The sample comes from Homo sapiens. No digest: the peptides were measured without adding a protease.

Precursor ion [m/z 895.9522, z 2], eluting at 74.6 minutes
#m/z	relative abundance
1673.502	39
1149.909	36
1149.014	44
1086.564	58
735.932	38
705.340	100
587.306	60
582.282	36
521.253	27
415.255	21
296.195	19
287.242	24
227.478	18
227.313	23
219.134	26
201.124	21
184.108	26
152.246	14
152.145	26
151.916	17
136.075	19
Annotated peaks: 219.134 [y2 +LS] | 521.253 [y6] | 705.340 [y8 +PS] | 201.124 [b2 +LS] | 415.255 [b4 +LT] | 1086.564 [b10] | 296.195 [b3-H2O]
Match: LSLTDELSNLPSTGGSLS [90%]
Formula: C75H127N19O31 | Backbone bonds with an ion: 5 of 17 | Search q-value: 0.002 | Organism: Homo sapiens